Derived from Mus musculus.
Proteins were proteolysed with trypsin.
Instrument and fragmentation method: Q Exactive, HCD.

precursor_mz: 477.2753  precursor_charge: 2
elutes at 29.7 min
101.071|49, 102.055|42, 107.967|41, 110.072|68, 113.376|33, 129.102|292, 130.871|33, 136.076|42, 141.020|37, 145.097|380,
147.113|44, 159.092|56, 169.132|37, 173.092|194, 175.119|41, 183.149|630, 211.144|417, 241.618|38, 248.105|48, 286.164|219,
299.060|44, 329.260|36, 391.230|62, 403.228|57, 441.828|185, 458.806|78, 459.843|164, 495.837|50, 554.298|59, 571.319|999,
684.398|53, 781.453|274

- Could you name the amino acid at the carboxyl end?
  Lysine, K.

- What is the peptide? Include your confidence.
  TAPLPAAGQK (99%)

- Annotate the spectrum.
  571.319 y(6), 183.149 int. PL-CO, 211.144 int. PL, 145.097 a(2), 129.102 y(1)-H2O, 781.453 y(8), 286.164 y(6) 2+, 173.092 b(2), 391.230 y(8) 2+, 554.298 y(6)-NH3, 403.228 y(4), 684.398 y(7), 101.071 Imm-Q, 147.113 y(1)

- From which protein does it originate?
  Iduronate 2-sulfatase (Ids, Q08890), residues 369 to 378.

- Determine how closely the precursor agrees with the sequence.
  The calculated m/z equals 477.2744; accordingly, the error equals +2.0 ppm.

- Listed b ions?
  b2.